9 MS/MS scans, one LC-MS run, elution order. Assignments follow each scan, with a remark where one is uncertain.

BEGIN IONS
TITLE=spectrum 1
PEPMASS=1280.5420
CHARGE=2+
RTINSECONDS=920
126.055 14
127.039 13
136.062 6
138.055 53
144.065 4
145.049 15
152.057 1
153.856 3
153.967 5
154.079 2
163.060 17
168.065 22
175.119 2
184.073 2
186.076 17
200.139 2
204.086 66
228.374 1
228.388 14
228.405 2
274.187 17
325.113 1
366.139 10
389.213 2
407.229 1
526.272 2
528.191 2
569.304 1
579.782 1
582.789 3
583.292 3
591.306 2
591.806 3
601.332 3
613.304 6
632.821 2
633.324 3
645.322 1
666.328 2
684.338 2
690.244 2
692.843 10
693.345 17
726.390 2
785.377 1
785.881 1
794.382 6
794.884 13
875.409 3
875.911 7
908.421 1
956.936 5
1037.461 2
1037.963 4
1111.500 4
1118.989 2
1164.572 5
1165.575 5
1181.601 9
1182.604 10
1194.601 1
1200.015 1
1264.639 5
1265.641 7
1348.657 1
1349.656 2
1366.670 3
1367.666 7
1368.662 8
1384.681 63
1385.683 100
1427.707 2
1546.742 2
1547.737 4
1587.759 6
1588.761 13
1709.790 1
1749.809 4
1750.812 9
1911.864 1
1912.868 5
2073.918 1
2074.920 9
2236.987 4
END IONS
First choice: NLNN(+1378.48)ISHDVR (0.90)
Mods: an N-glycan of composition HexNAc2Hex6 on N4
Calculated mass: 2559.0706 Da
Precursor error: -0.4 ppm
Ions assigned: 138.055: oxonium HexNAc fragment, 144.065: oxonium HexNAc fragment, 168.065: oxonium HexNAc-2H2O, 175.119: y1, 186.076: oxonium HexNAc-H2O, 200.139: a2, 204.086: oxonium HexNAc, 274.187: y2, 366.139: oxonium HexHexNAc, 389.213: y3, 526.272: y4, 528.191: oxonium Hex2HexNAc, 569.304: b5, 591.306: Y0++, 591.806: Y0++ M+1, 613.304: y5, 692.843: Y1++, 726.390: y6, 794.382: Y2++, 875.409: Y3++, 908.421: b8, 1037.461: Y5++, 1037.963: Y5++ M+1, 1181.601: Y0, 1182.604: Y0 M+1, 1384.681: Y1, 1385.683: Y1 M+1, 1587.759: Y2, 1749.809: Y3, 1911.864: Y4, 2073.918: Y5

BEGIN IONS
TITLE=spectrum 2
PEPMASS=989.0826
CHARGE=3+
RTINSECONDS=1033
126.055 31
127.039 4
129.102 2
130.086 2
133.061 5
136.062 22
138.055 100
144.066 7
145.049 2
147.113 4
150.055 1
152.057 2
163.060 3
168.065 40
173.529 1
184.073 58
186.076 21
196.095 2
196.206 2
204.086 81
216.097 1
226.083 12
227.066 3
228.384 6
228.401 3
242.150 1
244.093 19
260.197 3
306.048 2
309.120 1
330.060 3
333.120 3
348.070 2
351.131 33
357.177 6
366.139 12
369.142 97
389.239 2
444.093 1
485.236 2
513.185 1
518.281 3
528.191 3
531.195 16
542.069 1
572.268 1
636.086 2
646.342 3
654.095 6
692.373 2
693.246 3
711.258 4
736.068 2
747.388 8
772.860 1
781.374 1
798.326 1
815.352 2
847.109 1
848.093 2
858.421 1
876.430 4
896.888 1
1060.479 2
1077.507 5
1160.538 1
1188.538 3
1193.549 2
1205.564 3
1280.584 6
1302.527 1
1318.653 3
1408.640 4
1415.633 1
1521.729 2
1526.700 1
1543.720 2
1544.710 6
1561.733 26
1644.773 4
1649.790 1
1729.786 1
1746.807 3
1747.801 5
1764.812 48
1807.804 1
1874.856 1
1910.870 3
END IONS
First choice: DQLQSN(+1403.51)ETQEELK (0.90)
Mods: an N-glycan of composition HexNAc3Hex4Fuc1 on N6
Calculated mass: 2964.2341 Da
Precursor error: -2.7 ppm
Ions assigned: 129.102: y1-H2O, 130.086: y1-NH3, 138.055: oxonium HexNAc fragment, 144.066: oxonium HexNAc fragment, 147.113: y1, 168.065: oxonium HexNAc-2H2O, 186.076: oxonium HexNAc-H2O, 204.086: oxonium HexNAc, 216.097: a2, 226.083: b2-H2O, 227.066: b2-NH3, 242.150: internal QL, 244.093: b2, 260.197: y2, 357.177: b3, 366.139: oxonium HexHexNAc, 389.239: y3, 485.236: b4, 518.281: y4, 528.191: oxonium Hex2HexNAc, 572.268: b5, 646.342: y5, 747.388: y6, 781.374: Y0++, 798.326: b7-NH3, 815.352: b7, 858.421: y7-H2O, 876.430: y7, 1060.479: y9-NH3, 1077.507: y9, 1188.538: y10-NH3, 1205.564: y10, 1318.653: y11, 1415.633: b12, 1561.733: Y0, 1764.812: Y1, 1910.870: Y1+Fuc

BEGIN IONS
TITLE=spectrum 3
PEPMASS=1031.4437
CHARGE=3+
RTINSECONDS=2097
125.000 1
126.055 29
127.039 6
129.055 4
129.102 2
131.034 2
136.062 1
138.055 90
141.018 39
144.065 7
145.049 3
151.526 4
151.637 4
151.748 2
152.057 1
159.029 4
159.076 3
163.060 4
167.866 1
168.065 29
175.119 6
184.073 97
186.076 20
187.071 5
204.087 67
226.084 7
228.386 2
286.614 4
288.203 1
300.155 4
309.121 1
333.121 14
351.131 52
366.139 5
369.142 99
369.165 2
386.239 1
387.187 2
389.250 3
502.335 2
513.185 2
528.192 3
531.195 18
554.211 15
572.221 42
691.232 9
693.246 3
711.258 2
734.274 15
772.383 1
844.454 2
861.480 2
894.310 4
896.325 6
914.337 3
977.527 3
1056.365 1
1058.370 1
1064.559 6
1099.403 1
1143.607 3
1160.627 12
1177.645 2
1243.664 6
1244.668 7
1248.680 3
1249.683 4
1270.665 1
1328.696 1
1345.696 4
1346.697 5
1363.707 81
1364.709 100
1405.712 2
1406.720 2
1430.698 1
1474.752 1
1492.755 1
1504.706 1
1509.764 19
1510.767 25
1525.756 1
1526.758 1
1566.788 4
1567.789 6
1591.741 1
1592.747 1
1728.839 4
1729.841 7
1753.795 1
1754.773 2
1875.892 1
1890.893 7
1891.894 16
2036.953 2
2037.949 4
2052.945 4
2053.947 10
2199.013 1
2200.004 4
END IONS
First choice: DALSGTN(+1930.69)LTLR via the M+1 peak (0.90)
Mods: an N-glycan of composition HexNAc4Hex6Fuc1 on N7
Calculated mass: 3090.3120 Da
Ions assigned: 138.055: oxonium HexNAc fragment, 144.065: oxonium HexNAc fragment, 159.076: a2, 168.065: oxonium HexNAc-2H2O, 175.119: y1, 186.076: oxonium HexNAc-H2O, 187.071: b2, 204.087: oxonium HexNAc, 288.203: y2, 300.155: b3, 366.139: oxonium HexHexNAc, 387.187: b4, 389.250: y3, 502.335: y4, 528.192: oxonium Hex2HexNAc, 772.383: b8, 844.454: y8-NH3, 861.480: y8, 1160.627: Y0, 1363.707: Y1, 1364.709: Y1 M+1, 1509.764: Y1+Fuc, 1510.767: Y1+Fuc M+1, 1566.788: Y2, 1567.789: Y2 M+1, 1728.839: Y3, 1729.841: Y3 M+1, 1890.893: Y4, 1891.894: Y4 M+1, 2052.945: Y5, 2053.947: Y5 M+1

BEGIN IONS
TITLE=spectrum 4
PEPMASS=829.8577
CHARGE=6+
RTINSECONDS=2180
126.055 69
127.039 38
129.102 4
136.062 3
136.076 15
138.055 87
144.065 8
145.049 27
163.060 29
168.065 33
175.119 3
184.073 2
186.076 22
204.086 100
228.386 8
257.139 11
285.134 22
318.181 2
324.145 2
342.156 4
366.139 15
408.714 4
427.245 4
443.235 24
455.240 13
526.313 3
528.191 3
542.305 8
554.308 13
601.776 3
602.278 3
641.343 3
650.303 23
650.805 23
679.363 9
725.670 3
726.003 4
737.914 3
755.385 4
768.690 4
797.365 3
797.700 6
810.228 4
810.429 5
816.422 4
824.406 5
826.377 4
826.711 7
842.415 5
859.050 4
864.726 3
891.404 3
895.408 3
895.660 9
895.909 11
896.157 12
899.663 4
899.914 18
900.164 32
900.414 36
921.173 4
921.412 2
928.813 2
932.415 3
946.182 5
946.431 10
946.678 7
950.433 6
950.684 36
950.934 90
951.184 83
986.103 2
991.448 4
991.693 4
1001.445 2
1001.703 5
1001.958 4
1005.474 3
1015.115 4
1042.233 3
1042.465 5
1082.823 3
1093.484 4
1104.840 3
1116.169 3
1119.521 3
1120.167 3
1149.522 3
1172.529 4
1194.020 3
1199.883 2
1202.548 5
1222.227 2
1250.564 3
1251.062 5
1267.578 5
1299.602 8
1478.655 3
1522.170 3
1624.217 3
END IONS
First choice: HFGLVSGGSYN(+1378.48)SSQGC(+57.02)RPYEIPPC(+57.02)EHHVPGNR (0.90)
Mods: an N-glycan of composition HexNAc2Hex6 on N11, carbamidomethylation on C16 and carbamidomethylation on C24
Calculated mass: 4973.1026 Da
Precursor error: -0.0 ppm
Ions assigned: 136.076: immonium Y, 138.055: oxonium HexNAc fragment, 144.065: oxonium HexNAc fragment, 168.065: oxonium HexNAc-2H2O, 175.119: y1, 186.076: oxonium HexNAc-H2O, 204.086: oxonium HexNAc, 257.139: a2, 285.134: b2, 318.181: internal FGL, 324.145: b3-H2O, 342.156: b3, 366.139: oxonium HexHexNAc, 408.714: y7++, 427.245: a4, 443.235: y4, 455.240: b4, 526.313: a5, 528.191: oxonium Hex2HexNAc, 542.305: y5, 554.308: b5, 601.776: y10++, 602.278: y10++ M+1, 641.343: b6, 650.303: y11++, 650.805: y11++ M+1, 679.363: y6, 725.670: y18+++, 726.003: y18+++ M+1, 755.385: b8, 797.365: y20+++, 797.700: y20+++ M+1, 816.422: y7, 824.406: b9-H2O, 826.377: y21+++, 826.711: y21+++ M+1, 842.415: b9, 899.663: Y0++++, 946.431: b18++, 950.433: Y1++++, 1005.474: b10, 1119.521: b11, 1202.548: y10, 1299.602: y11, 1478.655: b15

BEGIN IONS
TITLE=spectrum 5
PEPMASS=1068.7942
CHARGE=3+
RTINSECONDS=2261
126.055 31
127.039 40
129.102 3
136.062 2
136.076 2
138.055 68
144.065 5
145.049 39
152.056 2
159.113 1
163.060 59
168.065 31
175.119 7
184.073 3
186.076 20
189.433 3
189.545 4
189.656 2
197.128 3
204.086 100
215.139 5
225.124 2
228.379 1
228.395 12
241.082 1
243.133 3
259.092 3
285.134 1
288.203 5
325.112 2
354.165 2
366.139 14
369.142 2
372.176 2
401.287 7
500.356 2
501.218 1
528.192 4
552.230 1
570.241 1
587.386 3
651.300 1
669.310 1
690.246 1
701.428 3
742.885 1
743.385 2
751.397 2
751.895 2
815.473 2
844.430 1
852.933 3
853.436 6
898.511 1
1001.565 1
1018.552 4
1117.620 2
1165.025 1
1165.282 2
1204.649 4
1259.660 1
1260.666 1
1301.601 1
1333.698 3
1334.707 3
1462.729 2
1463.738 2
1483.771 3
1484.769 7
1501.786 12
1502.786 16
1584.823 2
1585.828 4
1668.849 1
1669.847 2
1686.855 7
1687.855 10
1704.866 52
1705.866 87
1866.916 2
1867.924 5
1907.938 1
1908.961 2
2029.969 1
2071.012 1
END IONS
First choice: ELEESVN(+1702.58)NSVLLR (0.90)
Mods: an N-glycan of composition HexNAc2Hex8 on N7
Calculated mass: 3203.3597 Da
Precursor error: +0.3 ppm
Protein's organism: Spodoptera frugiperda
Ions assigned: 138.055: oxonium HexNAc fragment, 144.065: oxonium HexNAc fragment, 168.065: oxonium HexNAc-2H2O, 175.119: y1, 186.076: oxonium HexNAc-H2O, 204.086: oxonium HexNAc, 215.139: a2, 225.124: b2-H2O, 241.082: internal EE-H2O, 243.133: b2, 259.092: internal EE, 288.203: y2, 354.165: b3-H2O, 366.139: oxonium HexHexNAc, 372.176: b3, 401.287: y3, 500.356: y4, 501.218: b4, 528.192: oxonium Hex2HexNAc, 570.241: b5-H2O, 587.386: y5, 669.310: b6-H2O, 701.428: y6, 751.397: Y0++, 751.895: Y0++ M+1, 815.473: y7, 852.933: Y1++, 853.436: Y1++ M+1, 1001.565: y9, 1259.660: y11, 1260.666: y11 M+1, 1501.786: Y0, 1502.786: Y0 M+1, 1704.866: Y1, 1705.866: Y1 M+1, 1907.938: Y2

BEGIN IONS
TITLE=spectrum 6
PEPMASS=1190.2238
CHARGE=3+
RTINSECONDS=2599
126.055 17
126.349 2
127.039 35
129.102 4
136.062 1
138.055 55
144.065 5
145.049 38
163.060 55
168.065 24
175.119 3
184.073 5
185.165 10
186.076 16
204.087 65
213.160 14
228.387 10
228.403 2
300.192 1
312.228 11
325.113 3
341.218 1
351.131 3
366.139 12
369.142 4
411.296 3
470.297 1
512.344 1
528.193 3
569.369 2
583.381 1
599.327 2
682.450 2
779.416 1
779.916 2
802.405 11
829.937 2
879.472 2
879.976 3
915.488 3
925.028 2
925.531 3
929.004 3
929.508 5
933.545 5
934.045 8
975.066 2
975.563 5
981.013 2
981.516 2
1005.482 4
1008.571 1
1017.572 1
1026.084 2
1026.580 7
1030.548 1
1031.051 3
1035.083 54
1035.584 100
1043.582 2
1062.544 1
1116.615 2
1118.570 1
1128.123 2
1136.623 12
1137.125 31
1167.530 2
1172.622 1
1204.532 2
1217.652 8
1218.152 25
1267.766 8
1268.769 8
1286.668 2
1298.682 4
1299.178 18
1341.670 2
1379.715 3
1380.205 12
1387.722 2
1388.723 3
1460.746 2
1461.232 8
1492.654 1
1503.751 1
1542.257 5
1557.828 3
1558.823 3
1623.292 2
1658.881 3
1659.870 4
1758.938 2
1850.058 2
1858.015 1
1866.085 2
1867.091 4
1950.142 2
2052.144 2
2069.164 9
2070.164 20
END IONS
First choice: VIVVTGLTNEKLPVNN(+1702.58)R (0.90)
Mods: an N-glycan of composition HexNAc2Hex8 on N16
Calculated mass: 3567.6548 Da
Precursor error: -1.5 ppm
Protein's organism: Spodoptera frugiperda
Ions assigned: 138.055: oxonium HexNAc fragment, 144.065: oxonium HexNAc fragment, 168.065: oxonium HexNAc-2H2O, 175.119: y1, 185.165: a2, 186.076: oxonium HexNAc-H2O, 204.087: oxonium HexNAc, 213.160: b2, 300.192: internal VVT, 312.228: b3, 366.139: oxonium HexHexNAc, 411.296: b4, 512.344: b5, 528.193: oxonium Hex2HexNAc, 569.369: b6, 599.327: y5, 682.450: b7, 933.545: Y0++, 934.045: Y0++ M+1, 1008.571: b10-H2O, 1026.580: b10, 1035.083: Y1++, 1035.584: Y1++ M+1, 1136.623: Y2++, 1137.125: Y2++ M+1, 1217.652: Y3++, 1267.766: b12, 1268.769: b12 M+1, 1298.682: Y4++, 1866.085: Y0, 1867.091: Y0 M+1, 2069.164: Y1, 2070.164: Y1 M+1

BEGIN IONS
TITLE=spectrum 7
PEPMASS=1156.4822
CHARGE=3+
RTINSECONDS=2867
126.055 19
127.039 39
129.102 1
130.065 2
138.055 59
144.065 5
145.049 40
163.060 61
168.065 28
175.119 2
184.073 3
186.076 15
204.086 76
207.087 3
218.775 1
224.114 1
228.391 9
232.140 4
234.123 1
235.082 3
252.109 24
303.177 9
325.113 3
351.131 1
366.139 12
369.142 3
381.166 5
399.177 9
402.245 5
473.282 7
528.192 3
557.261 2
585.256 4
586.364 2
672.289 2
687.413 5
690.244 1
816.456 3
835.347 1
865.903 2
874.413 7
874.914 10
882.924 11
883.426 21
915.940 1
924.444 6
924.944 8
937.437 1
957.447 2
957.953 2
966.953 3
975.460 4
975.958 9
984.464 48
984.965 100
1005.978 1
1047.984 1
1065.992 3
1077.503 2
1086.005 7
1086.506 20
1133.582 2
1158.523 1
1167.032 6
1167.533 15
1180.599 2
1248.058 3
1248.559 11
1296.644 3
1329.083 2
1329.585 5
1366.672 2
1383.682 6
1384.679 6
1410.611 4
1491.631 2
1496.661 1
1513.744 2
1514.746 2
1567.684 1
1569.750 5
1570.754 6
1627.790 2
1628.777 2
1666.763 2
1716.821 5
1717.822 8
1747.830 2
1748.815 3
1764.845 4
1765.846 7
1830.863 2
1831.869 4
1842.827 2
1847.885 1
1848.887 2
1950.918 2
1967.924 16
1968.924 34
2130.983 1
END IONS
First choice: HNFWSYN(+1702.58)ETLAVAGR (0.90)
Mods: an N-glycan of composition HexNAc2Hex8 on N7
Calculated mass: 3466.4193 Da
Precursor error: +1.6 ppm
Ions assigned: 138.055: oxonium HexNAc fragment, 144.065: oxonium HexNAc fragment, 168.065: oxonium HexNAc-2H2O, 175.119: y1, 186.076: oxonium HexNAc-H2O, 204.086: oxonium HexNAc, 224.114: a2, 232.140: y2, 235.082: b2-NH3, 252.109: b2, 303.177: y3, 366.139: oxonium HexHexNAc, 381.166: b3-H2O, 399.177: b3, 402.245: y4, 473.282: y5, 528.192: oxonium Hex2HexNAc, 557.261: a4, 585.256: b4, 586.364: y6, 672.289: b5, 687.413: y7, 816.456: y8, 835.347: b6, 882.924: Y0++, 883.426: Y0++ M+1, 984.464: Y1++, 984.965: Y1++ M+1, 1086.005: Y2++, 1167.032: Y3++, 1167.533: Y3++ M+1, 1180.599: y11, 1248.058: Y4++, 1329.083: Y5++, 1366.672: y12, 1513.744: y13, 1514.746: y13 M+1, 1627.790: y14, 1764.845: Y0, 1765.846: Y0 M+1, 1967.924: Y1, 1968.924: Y1 M+1

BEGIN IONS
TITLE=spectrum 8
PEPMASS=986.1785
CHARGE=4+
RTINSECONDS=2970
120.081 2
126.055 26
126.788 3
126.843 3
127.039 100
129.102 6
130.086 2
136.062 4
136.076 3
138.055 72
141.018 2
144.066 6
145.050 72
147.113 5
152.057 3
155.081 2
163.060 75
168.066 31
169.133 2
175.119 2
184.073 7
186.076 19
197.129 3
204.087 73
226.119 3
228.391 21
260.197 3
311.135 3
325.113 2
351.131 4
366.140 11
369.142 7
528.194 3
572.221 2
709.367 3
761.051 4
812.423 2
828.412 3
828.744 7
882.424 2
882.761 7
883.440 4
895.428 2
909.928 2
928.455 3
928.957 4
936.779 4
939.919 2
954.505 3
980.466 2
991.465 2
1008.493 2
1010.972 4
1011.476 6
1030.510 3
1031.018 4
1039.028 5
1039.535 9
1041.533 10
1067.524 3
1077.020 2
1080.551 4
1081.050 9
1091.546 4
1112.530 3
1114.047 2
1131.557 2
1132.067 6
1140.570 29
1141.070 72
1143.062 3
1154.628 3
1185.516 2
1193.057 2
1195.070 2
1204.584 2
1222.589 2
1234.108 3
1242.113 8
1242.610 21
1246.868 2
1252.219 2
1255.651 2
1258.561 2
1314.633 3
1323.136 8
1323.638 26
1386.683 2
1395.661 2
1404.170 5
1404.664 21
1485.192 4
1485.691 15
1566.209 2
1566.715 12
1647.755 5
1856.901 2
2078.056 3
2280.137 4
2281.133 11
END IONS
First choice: VPLDHFGFQRN(+1864.63)ETFEIK (0.90)
Mods: an N-glycan of composition HexNAc2Hex9 on N11
Calculated mass: 3940.6770 Da
Precursor error: +2.0 ppm
Ions assigned: 120.081: immonium F, 129.102: y1-H2O, 130.086: y1-NH3, 138.055: oxonium HexNAc fragment, 144.066: oxonium HexNAc fragment, 147.113: y1, 168.066: oxonium HexNAc-2H2O, 169.133: a2, 186.076: oxonium HexNAc-H2O, 197.129: b2, 204.087: oxonium HexNAc, 260.197: y2, 366.140: oxonium HexHexNAc, 528.194: oxonium Hex2HexNAc, 709.367: b6, 828.412: Y2+++, 828.744: Y2+++ M+1, 882.424: Y3+++, 1039.028: Y0++, 1039.535: Y0++ M+1, 1140.570: Y1++, 1141.070: Y1++ M+1, 1242.113: Y2++, 1242.610: Y2++ M+1, 1323.136: Y3++, 1404.170: Y4++, 1485.192: Y5++, 2280.137: Y1

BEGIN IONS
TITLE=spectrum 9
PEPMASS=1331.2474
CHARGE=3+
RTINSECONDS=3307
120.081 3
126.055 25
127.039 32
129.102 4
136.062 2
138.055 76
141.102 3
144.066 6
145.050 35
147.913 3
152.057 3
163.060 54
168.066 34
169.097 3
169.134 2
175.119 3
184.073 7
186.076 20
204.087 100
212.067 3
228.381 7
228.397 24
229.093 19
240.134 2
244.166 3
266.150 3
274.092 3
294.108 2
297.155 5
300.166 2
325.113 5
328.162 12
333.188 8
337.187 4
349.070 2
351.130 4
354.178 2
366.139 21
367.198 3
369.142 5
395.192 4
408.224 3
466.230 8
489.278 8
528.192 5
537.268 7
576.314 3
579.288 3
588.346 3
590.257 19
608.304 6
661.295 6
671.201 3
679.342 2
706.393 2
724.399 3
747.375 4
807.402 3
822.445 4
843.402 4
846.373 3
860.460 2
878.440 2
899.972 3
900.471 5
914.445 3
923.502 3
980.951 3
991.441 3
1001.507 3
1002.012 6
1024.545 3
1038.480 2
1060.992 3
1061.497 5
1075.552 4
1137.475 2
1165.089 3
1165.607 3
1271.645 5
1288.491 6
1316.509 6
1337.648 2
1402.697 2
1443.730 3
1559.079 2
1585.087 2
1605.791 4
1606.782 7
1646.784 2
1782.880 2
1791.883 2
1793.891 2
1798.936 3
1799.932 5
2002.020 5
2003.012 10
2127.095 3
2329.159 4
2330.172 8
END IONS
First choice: unassigned

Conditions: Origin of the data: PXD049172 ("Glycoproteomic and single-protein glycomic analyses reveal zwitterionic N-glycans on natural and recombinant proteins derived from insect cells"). Organisms in this study: Spodoptera frugiperda and Trichoplusia ni. Qualitative glycoproteomic survey of the native N-glycoproteome of insect cell lines used for recombinant protein production, looking for non-human glycan features such as phosphorylcholine and glucuronic acid. Whole-cell tryptic digests were enriched for glycopeptides by ion-pairing HILIC, and individual fractions were analysed by LC-MS/MS. These runs are fractions of a single pooled Sf9 sample. Sample details: strain: Sf9; material: whole cell lysate; medium: IPL-41 medium without additives; time: 4 days; extract: tryptic glycopeptides, IP-HILIC enriched; fraction: IP-HILIC fraction 35. Proteins were cut into peptides with trypsin. Recorded on Orbitrap Exploris 480.